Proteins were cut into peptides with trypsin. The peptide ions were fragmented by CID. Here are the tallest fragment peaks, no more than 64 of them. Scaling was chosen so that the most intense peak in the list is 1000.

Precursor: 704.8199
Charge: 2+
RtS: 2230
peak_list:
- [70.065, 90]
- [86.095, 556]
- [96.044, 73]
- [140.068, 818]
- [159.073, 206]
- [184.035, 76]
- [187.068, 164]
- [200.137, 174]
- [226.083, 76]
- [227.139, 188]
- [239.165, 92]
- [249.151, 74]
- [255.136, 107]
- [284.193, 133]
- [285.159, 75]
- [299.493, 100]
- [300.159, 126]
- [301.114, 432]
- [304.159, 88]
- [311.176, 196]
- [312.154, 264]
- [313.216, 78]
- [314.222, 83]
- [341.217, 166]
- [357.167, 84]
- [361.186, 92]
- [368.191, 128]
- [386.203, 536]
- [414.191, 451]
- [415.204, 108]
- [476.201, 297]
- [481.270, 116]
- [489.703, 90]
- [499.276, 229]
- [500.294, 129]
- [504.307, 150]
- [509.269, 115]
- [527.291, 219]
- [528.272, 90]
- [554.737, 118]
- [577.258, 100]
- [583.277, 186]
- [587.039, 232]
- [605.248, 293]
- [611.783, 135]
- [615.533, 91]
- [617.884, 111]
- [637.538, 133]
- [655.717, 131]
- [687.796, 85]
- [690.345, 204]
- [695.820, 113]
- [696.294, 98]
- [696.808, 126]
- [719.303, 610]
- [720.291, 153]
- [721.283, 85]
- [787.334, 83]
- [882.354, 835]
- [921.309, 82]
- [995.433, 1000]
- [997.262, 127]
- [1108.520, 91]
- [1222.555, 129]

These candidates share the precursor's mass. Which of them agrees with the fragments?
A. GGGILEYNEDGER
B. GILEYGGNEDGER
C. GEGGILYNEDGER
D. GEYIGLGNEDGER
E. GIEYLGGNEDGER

Answer C: GEGGILYNEDGER. Number of matched b and y ions: 9 for A, 7 for B, 16 for C, 9 for D and 7 for E.

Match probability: 0.99
Fragment ions:
| m/z | ion |
|---|---|
| 995.433 | y8 |
| 882.354 | y7 |
| 719.303 | y6 |
| 86.095 | L/I immonium |
| 386.203 | a5 |
| 414.191 | b5 |
| 301.114 | b4 |
| 476.201 | y4 |
| 605.248 | y5 |
| 527.291 | b6 |
| 159.073 | a2 |
| 690.345 | b7 |
| 583.277 | y10++ |
| 341.217 | int. GGIL |
| 187.068 | b2 |
| 611.783 | y11++ |
| 284.193 | int. GIL |
| 1222.555 | y11 |
| 509.269 | b6-H2O |
| 695.820 | precursor-H2O++ |
| 696.294 | precursor-NH3++ |
| 361.186 | y3 |
| 1108.520 | y9 |
| 489.703 | y8-NH3++ |
| 304.159 | y2 |
| 226.083 | b3-H2O |